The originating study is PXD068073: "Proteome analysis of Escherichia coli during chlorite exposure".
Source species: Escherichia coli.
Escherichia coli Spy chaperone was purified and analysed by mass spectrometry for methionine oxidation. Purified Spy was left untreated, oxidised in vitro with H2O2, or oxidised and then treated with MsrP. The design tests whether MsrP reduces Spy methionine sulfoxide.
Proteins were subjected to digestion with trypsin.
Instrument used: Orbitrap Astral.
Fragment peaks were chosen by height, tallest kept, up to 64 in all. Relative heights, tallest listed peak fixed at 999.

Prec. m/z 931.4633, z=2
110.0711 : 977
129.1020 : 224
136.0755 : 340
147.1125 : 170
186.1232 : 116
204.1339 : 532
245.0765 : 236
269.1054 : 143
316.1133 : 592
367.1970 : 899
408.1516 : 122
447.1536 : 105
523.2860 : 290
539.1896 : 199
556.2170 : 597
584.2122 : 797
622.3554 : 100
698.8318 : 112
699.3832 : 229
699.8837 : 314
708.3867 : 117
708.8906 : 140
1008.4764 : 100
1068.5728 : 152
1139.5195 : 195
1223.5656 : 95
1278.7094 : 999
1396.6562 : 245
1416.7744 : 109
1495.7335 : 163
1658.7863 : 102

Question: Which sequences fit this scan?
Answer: DEAMHPLTLMTVGVYGK (confidence 0.99)

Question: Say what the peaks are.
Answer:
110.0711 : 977 [imm(H)]
129.1020 : 224 [y(1)-18]
136.0755 : 340 [imm(Y)]
147.1125 : 170 [y(1)]
186.1232 : 116 [y(2)-18]
204.1339 : 532 [y(2)]
245.0765 : 236 [b(2)]
269.1054 : 143 [MH internal]
316.1133 : 592 [b(3)]
367.1970 : 899 [y(3)]
408.1516 : 122 [unknown]
447.1536 : 105 [b(4)]
523.2860 : 290 [y(5)]
539.1896 : 199 [unknown]
556.2170 : 597 [a(5)]
584.2122 : 797 [b(5)]
622.3554 : 100 [y(6)]
698.8318 : 112 [b(13)^2]
699.3832 : 229 [y(13)-18^2]
699.8837 : 314 [y(13)-18^2 iso1]
708.3867 : 117 [y(13)^2]
708.8906 : 140 [y(13)^2 iso1]
1008.4764 : 100 [b(9)]
1068.5728 : 152 [y(10)]
1139.5195 : 195 [b(10)]
1223.5656 : 95 [unknown]
1278.7094 : 999 [y(12)]
1396.6562 : 245 [b(13)]
1416.7744 : 109 [unknown]
1495.7335 : 163 [b(14)]
1658.7863 : 102 [b(15)]